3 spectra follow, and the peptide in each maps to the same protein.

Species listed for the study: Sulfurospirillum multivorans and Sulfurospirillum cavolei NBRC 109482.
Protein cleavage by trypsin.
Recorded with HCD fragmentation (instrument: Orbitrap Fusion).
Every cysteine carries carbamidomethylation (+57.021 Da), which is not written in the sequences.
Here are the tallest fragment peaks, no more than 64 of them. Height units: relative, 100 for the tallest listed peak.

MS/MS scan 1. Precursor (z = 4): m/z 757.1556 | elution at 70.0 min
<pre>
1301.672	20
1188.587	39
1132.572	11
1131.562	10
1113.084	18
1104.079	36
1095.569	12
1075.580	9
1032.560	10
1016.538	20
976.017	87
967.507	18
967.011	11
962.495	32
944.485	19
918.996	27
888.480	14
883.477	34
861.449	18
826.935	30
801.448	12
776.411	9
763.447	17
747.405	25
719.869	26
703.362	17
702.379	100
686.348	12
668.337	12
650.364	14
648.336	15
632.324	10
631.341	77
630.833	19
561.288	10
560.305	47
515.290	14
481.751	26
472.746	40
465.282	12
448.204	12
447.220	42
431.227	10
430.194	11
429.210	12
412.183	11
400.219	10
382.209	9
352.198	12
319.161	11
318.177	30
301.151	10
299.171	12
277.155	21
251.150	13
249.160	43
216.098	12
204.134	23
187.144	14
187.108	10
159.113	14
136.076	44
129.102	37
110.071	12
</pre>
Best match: YLKQDVNTLNAITLHLGN(+0.98)GASVAAIENGK
Estimated probability: 0.98
Fragment annotation:
- 110.071: imm H
- 129.102: y1-H2O
- 136.076: imm Y
- 187.108: y2-NH3
- 204.134: y2
- 216.098: int NT
- 249.160: a2
- 251.150: int LH
- 277.155: b2
- 299.171: int LNA
- 301.151: y3-NH3
- 318.177: y3
- 352.198: int TLH
- 400.219: int TLNA
- 429.210: y4-H2O
- 430.194: y4-NH3
- 431.227: b7 2+
- 447.220: y4
- 465.282: int ITLH
- 472.746: b8-H2O 2+
- 481.751: b8 2+
- 560.305: y5
- 630.833: b11 2+
- 631.341: y6
- 648.336: b5
- 702.379: y7
- 719.869: y15 2+
- 747.405: b6
- 776.411: y16 2+
- 801.448: y8
- 826.935: y17 2+
- 861.449: b7
- 883.477: y18 2+
- 888.480: y9
- 918.996: y19 2+
- 944.485: b8-H2O
- 962.495: b8
- 967.011: y20-H2O 2+
- 967.507: y20-NH3 2+
- 976.017: y20 2+
- 1016.538: y11
- 1032.560: y21 2+
- 1075.580: b9
- 1104.079: b21-H2O 2+
- 1113.084: b21 2+
- 1131.562: y12
- 1132.572: y12 iso1
- 1188.587: y13
- 1301.672: y14

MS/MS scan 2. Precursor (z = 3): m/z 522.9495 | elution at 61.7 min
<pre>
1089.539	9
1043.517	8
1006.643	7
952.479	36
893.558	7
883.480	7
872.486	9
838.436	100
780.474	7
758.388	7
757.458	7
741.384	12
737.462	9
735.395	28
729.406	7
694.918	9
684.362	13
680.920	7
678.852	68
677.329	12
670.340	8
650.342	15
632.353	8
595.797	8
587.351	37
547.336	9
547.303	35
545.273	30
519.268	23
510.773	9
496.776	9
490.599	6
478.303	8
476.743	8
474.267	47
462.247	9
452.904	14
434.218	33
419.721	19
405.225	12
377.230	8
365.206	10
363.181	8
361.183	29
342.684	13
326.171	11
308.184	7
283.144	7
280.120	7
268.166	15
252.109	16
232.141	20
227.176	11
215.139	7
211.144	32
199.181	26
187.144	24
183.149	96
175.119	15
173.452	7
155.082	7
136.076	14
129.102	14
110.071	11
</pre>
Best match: PLGPLHNPGHLAGMR
Estimated probability: 0.99
Fragment annotation:
- 110.071: imm H
- 155.082: int GP
- 175.119: y1
- 183.149: a2
- 211.144: b2
- 252.109: int HN
- 268.166: b3
- 308.184: b6 2+
- 342.684: y6 2+
- 363.181: y3
- 365.206: b7 2+
- 405.225: int GPLH
- 419.721: y8 2+
- 434.218: y4
- 452.904: y13 3+
- 462.247: int PLHN
- 476.743: y9 2+
- 478.303: b5
- 490.599: y14 3+
- 510.773: b10 2+
- 545.273: y10 2+
- 547.303: y5
- 650.342: y12 2+
- 670.340: y13-NH3 2+
- 678.852: y13 2+
- 684.362: y6
- 729.406: b7
- 735.395: y14 2+
- 741.384: y7
- 838.436: y8
- 883.480: b9
- 952.479: y9
- 1089.539: y10

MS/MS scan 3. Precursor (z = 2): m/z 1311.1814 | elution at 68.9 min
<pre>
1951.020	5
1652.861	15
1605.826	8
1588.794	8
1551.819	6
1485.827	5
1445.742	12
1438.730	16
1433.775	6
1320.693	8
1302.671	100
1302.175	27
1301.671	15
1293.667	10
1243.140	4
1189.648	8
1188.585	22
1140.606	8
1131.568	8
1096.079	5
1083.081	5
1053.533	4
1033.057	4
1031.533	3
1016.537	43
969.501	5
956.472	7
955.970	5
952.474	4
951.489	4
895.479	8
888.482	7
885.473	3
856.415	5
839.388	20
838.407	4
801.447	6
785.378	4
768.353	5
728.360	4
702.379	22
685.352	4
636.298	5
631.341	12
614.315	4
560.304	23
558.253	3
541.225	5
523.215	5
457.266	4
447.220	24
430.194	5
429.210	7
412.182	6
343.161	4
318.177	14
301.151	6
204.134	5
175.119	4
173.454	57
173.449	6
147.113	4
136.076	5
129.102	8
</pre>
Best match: QDVNTLNAITLHLGN(+0.98)GASVAAIENGK
Estimated probability: 0.99
Fragment annotation:
- 129.102: y1-H2O
- 147.113: y1
- 204.134: y2
- 301.151: y3-NH3
- 318.177: y3
- 343.161: b3
- 429.210: y4-H2O
- 430.194: y4-NH3
- 447.220: y4
- 541.225: b5-NH3
- 558.253: b5
- 560.304: y5
- 614.315: y6-NH3
- 631.341: y6
- 685.352: y7-NH3
- 702.379: y7
- 768.353: b7-NH3
- 785.378: b7
- 801.447: y8
- 838.407: b8-H2O
- 839.388: b8-NH3
- 856.415: b8
- 888.482: y9
- 951.489: b9-H2O
- 952.474: b9-NH3
- 969.501: b9
- 1016.537: y11
- 1031.533: b21 2+
- 1083.081: y22 2+
- 1131.568: y12
- 1188.585: y13
- 1189.648: y24 2+
- 1301.671: y14
- 1302.175: p-H2O 2+
- 1302.671: p-NH3 2+
- 1320.693: b12
- 1433.775: b13
- 1438.730: y15
- 1551.819: y16
- 1588.794: b15-NH3
- 1605.826: b15
- 1652.861: y17
- 1951.020: y20

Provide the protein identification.
Acetate kinase (ackA, A0AA86ALM5, Sulfurospirillum multivorans).

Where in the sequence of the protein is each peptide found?
PLGPLHNPGHLAGMR (120-134), YLKQDVNTLNAITLHLGNGASVAAIENGK (196-224), QDVNTLNAITLHLGNGASVAAIENGK (199-224).

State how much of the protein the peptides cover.
44 out of 402 residues (11%).